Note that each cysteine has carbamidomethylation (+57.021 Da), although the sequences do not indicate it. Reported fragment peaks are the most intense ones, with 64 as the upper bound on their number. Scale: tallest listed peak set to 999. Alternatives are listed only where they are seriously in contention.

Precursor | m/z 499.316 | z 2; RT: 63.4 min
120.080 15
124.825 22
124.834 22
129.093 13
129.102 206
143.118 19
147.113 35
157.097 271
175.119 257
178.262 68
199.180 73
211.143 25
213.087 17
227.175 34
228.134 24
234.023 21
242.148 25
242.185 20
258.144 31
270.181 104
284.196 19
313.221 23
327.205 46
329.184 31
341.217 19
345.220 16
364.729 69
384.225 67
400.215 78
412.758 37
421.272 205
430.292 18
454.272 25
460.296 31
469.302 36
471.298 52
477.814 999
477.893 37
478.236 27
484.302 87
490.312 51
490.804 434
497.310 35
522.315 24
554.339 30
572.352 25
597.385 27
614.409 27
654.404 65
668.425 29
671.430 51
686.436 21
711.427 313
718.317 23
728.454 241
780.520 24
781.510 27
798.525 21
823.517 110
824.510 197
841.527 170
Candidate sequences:
* (carb)-LLGGLAVRR [0.90]
Molecular formula: C43H80N16O11; Monoisotopic mass: 996.6192 Da; Share of listed intensity explained: 62%; Cleavages seen: 7 of 8; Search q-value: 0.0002; Protein: Small ribosomal subunit protein uS3 (Rps3, P62908); Organism: Mus musculus; Precursor neutral mass: 996.617 Da
Ion assignments: 129.102 -> a1, 157.097 -> b1, 175.119 -> y1, 228.134 -> internal-LGG, 242.148 -> internal-GLA, 242.185 -> a2, 270.181 -> b2, 284.196 -> internal-LAV, 327.205 -> b3, 341.217 -> internal-LGGL, 364.729 -> y7(2+), 384.225 -> b4, 412.758 -> y8-NH3(2+), 421.272 -> y8(2+), 430.292 -> y3, 484.302 -> y4-NH3, 490.312 -> precursor-H2O(2+), 490.804 -> precursor-NH3(2+), 497.310 -> b5, 597.385 -> y5-NH3, 614.409 -> y5, 654.404 -> y6-NH3, 671.430 -> y6, 711.427 -> y7-NH3, 728.454 -> y7, 823.517 -> b8, 824.510 -> y8-NH3, 841.527 -> y8

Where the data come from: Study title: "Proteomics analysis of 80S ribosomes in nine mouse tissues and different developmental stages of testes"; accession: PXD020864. The sample was taken from Mus musculus. Sample details: material: liver; time: adult; extract: 80S ribosome (monosome) proteins. Cleavage enzyme: trypsin. Tandem mass spectra were obtained on Orbitrap Fusion Lumos by means of HCD fragmentation.